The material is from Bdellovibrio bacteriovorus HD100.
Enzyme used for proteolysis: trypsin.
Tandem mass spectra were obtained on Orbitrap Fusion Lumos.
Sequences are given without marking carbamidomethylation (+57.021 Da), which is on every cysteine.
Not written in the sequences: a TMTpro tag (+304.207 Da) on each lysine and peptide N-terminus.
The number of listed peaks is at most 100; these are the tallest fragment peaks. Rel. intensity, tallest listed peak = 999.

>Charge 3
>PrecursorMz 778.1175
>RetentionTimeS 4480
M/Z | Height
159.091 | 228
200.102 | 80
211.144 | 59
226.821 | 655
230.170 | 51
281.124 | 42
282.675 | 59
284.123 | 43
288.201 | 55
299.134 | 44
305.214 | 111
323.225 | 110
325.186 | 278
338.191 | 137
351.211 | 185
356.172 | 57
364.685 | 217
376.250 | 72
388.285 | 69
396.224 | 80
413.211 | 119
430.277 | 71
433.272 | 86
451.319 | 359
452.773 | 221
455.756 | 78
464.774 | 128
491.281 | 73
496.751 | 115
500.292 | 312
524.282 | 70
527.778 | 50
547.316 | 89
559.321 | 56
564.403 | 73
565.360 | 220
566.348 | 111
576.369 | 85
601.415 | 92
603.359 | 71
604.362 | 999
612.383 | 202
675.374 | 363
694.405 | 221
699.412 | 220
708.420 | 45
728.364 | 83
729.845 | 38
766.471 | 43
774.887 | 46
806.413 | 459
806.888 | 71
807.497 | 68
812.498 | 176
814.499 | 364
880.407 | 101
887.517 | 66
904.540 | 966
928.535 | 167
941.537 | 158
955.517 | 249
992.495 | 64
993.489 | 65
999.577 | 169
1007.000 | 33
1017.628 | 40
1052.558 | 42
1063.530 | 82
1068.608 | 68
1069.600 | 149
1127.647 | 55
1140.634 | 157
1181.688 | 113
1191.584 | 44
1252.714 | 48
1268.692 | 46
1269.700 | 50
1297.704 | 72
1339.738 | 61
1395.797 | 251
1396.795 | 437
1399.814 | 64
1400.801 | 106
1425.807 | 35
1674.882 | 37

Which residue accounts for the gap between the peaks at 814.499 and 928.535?
The separation is 114.036, consistent with asparagine (N) at residue mass 114.043.

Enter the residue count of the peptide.
It contains 16 residues.

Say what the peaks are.
451.319  y1
565.360  y2
694.405  y3
807.497  y4
904.540  y5
452.773  y5²⁺
1017.628  y6
603.359  y8²⁺
491.281  b2
604.362  b3
814.499  b5
928.535  b6
999.577  b7
1127.647  b8
887.517  y5-NH3
941.537  y15-NH3²⁺
1297.704  b10-H2O
576.369  a3
325.186  int. PIN
396.224  int. PINA
524.282  int. PINAQ
305.214  tag ion

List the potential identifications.
EGLPINAQTSIPLENK
Probability correct: 99%
Probably co-isolated: QNQMWAQAQELSPQVIR [z=3] - y2 288.201, b2 547.316, y5 612.383, b3 675.374, y6 699.412, b4 806.413, y7 812.498, b5 992.495, b6 1063.530, y9 1069.600, y10 1140.634, b7 1191.584, y11 1268.692, y12 1339.738